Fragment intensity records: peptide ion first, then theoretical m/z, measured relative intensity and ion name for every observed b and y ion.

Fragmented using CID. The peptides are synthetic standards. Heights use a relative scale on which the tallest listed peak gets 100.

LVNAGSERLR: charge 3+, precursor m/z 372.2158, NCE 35
213.160 10 b2
359.204 3 y6^2
394.722 3 y7^2
451.744 100 y8^2
501.278 8 y9^2

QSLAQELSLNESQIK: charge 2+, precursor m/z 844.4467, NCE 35
260.197 3 y2
329.182 6 b3
388.255 4 y3
400.219 6 b4
475.287 19 y4
528.278 3 b5
604.330 14 y5
644.841 4 y11^2
657.320 6 b6
680.359 1 y12^2
718.373 52 y6
736.901 5 y13^2
770.404 12 b7
780.417 1 y14^2
831.457 22 y7
857.436 3 b8
918.489 100 y8
970.520 7 b9
1031.573 49 y9
1084.563 3 b10
1160.616 38 y10
1213.606 7 b11
1288.674 19 y11
1300.638 3 b12
1359.711 14 y12
1428.697 4 b13
1472.796 5 y13
1541.781 5 b14

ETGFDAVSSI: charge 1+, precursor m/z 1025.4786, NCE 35
405.234 3 y4
476.271 3 y5
550.214 7 b5
591.298 14 y6
621.251 14 b6
720.320 100 b7
738.367 3 y7
795.388 13 y8
807.352 34 b8
894.384 53 b9
896.436 3 y9

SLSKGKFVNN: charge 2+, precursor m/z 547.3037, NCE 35
201.123 22 b2
247.104 24 y2
288.155 8 b3
311.171 1 y5^2
346.172 5 y3
403.730 15 y7^2
416.250 9 b4
424.255 6 b8^2
447.246 100 y8^2
473.272 24 b5
481.277 25 b9^2
493.241 13 y4
503.788 12 y9^2
601.367 15 b6
621.336 7 y5
678.357 80 y6
748.435 8 b7
806.452 16 y7
847.504 35 b8
893.484 42 y8
961.547 9 b9

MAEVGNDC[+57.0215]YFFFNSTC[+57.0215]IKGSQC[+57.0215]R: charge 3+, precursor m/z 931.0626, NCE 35
332.127 6 b3
431.196 5 b4
488.217 1 b5
555.263 3 y9^2
598.779 2 y10^2
602.260 1 b6
607.262 5 y5
655.801 8 y11^2
717.287 3 b7
729.335 13 y12^2
735.357 2 y6
802.869 18 y13^2
848.441 2 y7
876.403 21 y14^2
877.318 10 b8
957.935 10 y15^2
1037.950 21 y16^2
1040.381 1 b9
1095.464 16 y17^2
1152.485 21 y18^2
1180.996 100 y19^2
1187.450 2 b10
1230.530 32 y20^2
1295.051 11 y21^2
1330.570 5 y22^2
1334.518 2 b11

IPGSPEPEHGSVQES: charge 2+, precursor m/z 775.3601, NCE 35
355.198 9 b4
363.151 4 y3
372.170 2 y7^2
472.727 1 b9^2
501.238 4 b10^2
544.754 3 b11^2
549.251 1 y5
581.293 17 b6
594.288 6 b12^2
598.265 9 y11^2
606.273 4 y6
641.781 2 y12^2
658.318 50 b13^2
670.292 5 y13^2
678.346 1 b7
718.818 89 y14^2
722.839 100 b14^2
743.332 15 y7
807.388 6 b8
944.447 17 b9
969.427 29 y9
1001.469 5 b10
1088.501 7 b11
1098.470 2 y10
1187.569 27 b12
1195.523 36 y11
1282.555 3 y12
1315.628 4 b13
1339.576 10 y13